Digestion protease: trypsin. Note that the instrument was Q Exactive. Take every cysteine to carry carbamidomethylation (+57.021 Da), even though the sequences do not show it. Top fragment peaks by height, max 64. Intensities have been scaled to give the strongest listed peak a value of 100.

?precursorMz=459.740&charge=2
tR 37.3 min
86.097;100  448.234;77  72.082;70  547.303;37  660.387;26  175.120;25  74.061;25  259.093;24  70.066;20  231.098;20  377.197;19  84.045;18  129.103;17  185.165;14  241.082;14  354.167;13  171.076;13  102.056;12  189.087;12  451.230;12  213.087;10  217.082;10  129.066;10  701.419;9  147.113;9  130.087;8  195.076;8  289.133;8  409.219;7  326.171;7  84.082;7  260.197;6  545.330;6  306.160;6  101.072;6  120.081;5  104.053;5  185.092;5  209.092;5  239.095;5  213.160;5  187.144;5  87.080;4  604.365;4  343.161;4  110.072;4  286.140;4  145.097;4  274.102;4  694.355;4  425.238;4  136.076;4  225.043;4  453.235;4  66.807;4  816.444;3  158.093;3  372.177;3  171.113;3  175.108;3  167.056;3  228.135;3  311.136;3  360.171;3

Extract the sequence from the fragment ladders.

For the precursor at m/z 459.740 in charge state 2+, the neutral mass is 917.465 Da.

The y ions, taken from the C-terminus, build up from water plus a proton (19.018):
y1 175.120: +156.102 = R
y2 306.160: +131.040 = M
y3 377.197: +71.037 = A
y4 448.234: +71.037 = A
y5 547.303: +99.069 = V
y6 660.387: +113.084 = L/I
Last y ion to MH+: 258.09 = perhaps E + E

b ions, from the N-terminus, starting at a proton (1.007):
b2 259.093: +258.086 = perhaps E + E
b3 372.177: +113.084 = L/I

Partial sequence: <gap 258.086>LVAAMR. Leu and Ile weigh the same, so both are written L.

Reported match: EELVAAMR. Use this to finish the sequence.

258.086 Da is EE, whose residues add up to 258.085.
Calculated mass 917.464 Da; observed 917.465 Da.

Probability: 99%
Annotation: y1 (175.120) | y2 (306.160) | y3 (377.197) | y4 (448.234) | y5 (547.303) | y6 (660.387) | b2 (259.093) | b3 (372.177) | y1-NH3 (158.093) | y2-NH3 (289.133) | y3-NH3 (360.171) | b2-H2O (241.082) | b3-H2O (354.167) | b4-H2O (453.235) | a1 (102.056) | a2 (231.098) | precursor-NH3++ (451.230) | int(VA) (171.113) | int(LV-CO) (185.165) | int(LV) (213.160) | immonium V (72.082) | immonium E-H2O (84.045) | immonium L/I (86.097) | immonium M (104.053)